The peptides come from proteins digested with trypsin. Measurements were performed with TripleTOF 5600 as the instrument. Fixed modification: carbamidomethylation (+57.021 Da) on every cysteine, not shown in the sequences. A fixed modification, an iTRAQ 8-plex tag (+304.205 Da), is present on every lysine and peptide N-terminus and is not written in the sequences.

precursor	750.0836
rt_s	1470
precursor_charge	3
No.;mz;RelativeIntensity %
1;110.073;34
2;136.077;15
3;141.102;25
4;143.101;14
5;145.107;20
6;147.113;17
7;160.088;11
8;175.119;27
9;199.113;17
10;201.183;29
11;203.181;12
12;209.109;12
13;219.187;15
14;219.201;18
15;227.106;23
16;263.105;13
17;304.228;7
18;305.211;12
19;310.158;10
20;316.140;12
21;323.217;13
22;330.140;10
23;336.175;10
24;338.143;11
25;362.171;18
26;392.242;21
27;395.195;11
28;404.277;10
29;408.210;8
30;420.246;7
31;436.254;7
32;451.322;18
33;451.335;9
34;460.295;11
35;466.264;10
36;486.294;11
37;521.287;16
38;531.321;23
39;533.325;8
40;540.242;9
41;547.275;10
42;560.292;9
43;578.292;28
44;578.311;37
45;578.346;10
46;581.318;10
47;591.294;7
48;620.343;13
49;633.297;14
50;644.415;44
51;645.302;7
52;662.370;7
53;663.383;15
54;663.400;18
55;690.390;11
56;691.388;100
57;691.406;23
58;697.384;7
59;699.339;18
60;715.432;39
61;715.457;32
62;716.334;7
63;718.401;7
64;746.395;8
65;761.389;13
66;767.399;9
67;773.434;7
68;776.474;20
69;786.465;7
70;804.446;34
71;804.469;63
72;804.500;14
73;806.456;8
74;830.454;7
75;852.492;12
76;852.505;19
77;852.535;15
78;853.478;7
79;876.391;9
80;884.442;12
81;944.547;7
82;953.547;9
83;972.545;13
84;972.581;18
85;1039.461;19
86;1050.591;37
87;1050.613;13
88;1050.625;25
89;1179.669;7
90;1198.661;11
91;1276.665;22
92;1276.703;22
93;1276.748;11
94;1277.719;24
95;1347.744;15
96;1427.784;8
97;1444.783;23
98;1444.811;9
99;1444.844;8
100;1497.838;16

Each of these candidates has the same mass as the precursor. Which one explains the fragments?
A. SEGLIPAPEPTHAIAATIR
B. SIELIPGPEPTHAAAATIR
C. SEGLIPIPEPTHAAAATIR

A: SEGLIPAPEPTHAIAATIR. Matching b and y ions: 20 for A, 4 for B and 10 for C.

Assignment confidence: 0.99
Matched peaks: 691.388: b4, 804.469: b5, 644.415: y6, 578.311: b3, 110.073: H immonium, 715.457: y7, 175.119: y1, 1277.719: b10-H2O, 1444.783: y14, 531.321: y5, 1276.703: y12, 392.242: b1, 852.505: y8, 663.400: a4, 972.581: b7, 521.287: b2, 1347.744: y13, 633.297: PEPTHA internal, 1050.613: y10, 305.211: tag ion, 460.295: y4, 395.195: PAPE internal, 1198.661: b9, 581.318: y11-H2O 2+, 953.547: y9, 767.399: b12 2+, 560.292: b3-H2O, 1427.784: y14-NH3, 1179.669: y11, 786.465: b5-H2O